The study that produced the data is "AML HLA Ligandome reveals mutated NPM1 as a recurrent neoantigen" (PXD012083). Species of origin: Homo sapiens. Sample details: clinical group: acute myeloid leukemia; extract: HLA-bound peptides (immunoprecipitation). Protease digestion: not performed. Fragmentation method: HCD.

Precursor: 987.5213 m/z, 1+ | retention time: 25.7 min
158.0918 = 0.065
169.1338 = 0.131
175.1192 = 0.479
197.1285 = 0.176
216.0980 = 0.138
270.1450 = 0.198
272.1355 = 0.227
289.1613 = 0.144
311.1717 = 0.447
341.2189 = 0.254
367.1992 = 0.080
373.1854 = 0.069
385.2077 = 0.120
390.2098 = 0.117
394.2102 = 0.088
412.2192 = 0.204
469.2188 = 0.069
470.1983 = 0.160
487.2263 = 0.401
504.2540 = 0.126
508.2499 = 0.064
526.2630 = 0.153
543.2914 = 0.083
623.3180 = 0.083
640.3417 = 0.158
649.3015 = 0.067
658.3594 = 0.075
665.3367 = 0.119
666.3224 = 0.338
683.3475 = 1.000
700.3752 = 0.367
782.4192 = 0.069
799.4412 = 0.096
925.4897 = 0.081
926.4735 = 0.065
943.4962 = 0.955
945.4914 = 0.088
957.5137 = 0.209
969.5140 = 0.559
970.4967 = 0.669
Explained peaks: 169.1338: internal VP-CO; 175.1192: y1; 197.1285: internal VP; 216.0980: internal NT; 289.1613: y2; 311.1717: internal PVN; 367.1992: b4-H2O; 385.2077: b4; 390.2098: y3; 412.2192: internal PVNT; 487.2263: y4-NH3; 504.2540: y4; 526.2630: internal PVNTN; 683.3475: y6-NH3; 700.3752: y6; 782.4192: y7-NH3; 799.4412: y7; 969.5140: precursor-H2O; 970.4967: precursor-NH3
Call: STVPVNTNR
Confidence: 0.99
Modified residues: none
Molecular formula: C40H70N14O15
Error: -0.5 ppm
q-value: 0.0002
Protein's organism: Homo sapiens
Measured neutral mass: 986.514 Da
Order not fixed by the main ion series: S1-T2